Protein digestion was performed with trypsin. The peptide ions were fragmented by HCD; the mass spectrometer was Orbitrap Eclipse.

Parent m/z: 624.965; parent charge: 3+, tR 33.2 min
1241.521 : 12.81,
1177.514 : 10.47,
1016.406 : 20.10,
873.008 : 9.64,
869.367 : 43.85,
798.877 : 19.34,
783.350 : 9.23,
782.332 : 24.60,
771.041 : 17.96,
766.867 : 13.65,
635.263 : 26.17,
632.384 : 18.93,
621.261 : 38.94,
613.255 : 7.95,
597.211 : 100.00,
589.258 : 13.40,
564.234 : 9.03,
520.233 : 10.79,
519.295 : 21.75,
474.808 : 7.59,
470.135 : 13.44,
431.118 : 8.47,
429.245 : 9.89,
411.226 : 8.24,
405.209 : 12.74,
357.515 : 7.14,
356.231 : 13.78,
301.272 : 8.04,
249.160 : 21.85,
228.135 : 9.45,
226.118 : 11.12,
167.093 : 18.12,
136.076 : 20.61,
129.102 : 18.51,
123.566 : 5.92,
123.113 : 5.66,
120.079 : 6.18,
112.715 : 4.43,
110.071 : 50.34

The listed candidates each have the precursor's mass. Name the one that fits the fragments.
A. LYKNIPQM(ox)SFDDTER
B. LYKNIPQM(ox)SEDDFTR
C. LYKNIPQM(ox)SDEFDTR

Option A: LYKNIPQM(ox)SFDDTER. For the b and y ions, the match counts are 12 for A, 9 for B and 9 for C.

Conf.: 99%
Interpreted peaks:
- 120.079: immonium F
- 136.076: immonium Y
- 226.118: PQ internal
- 228.135: NI internal
- 249.160: a2
- 356.231: KNI internal
- 405.209: y3
- 429.245: b7²⁺
- 519.295: b4
- 520.233: y4
- 589.258: y10-CH4SO²⁺
- 621.261: y10²⁺
- 632.384: b5
- 635.263: y5
- 782.332: y6
- 798.877: y13²⁺
- 869.367: y7
- 1016.406: y8
- 1177.514: y10-CH4SO
- 1241.521: y10